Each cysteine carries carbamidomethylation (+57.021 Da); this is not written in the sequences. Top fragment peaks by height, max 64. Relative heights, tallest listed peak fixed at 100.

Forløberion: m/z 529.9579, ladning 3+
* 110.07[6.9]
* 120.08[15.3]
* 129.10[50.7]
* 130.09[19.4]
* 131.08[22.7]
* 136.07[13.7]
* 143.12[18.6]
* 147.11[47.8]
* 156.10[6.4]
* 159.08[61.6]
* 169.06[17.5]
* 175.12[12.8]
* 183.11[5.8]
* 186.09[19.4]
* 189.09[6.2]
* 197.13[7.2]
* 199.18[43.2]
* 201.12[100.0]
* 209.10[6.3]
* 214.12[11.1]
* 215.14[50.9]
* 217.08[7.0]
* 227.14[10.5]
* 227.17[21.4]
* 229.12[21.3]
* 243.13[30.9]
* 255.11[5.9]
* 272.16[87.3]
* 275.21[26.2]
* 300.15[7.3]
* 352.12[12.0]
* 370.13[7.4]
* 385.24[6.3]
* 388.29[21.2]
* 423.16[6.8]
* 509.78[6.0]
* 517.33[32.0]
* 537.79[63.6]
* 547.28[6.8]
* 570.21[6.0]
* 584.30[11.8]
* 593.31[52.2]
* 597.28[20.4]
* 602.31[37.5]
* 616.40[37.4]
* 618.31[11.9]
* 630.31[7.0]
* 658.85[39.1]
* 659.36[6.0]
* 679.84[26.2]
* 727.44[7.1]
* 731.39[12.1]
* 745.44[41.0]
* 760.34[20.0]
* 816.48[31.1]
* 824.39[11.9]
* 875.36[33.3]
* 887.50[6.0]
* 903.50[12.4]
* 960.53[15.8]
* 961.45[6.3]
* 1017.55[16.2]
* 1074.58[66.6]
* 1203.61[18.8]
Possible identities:
#1 TGLLEGGGSAEVELKK (almost certain, 99%)
PTMs: none; Chemical formula: C68H118N18O25; Error: +0.2 ppm; Precursor neutral mass: 1586.852 Da; Order not fixed by the main ion series: T1-G2
Interpreted peaks:
147.11  y_1
275.21  y_2
388.29  y_3
517.33  y_4
616.40  y_5
745.44  y_6
816.48  y_7
903.50  y_8
960.53  y_9
1017.55  y_10
1074.58  y_11
537.79  y_11++
1203.61  y_12
602.31  y_12++
658.85  y_13++
159.08  b_2
272.16  b_3
385.24  b_4
129.10  y_1-H2O
130.09  y_1-NH3
727.44  y_6-H2O
593.31  y_12-H2O++
131.08  a_2
199.18  internal LL-CO
201.12  internal EV-CO
215.14  internal LE-CO
227.17  internal LL
229.12  internal EV
243.13  internal LE
300.15  internal LEG

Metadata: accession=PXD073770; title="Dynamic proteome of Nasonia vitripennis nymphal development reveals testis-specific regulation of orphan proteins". Taxon: Nasonia vitripennis. The protein sample was treated with trypsin for digestion. Instrument: Q Exactive HF.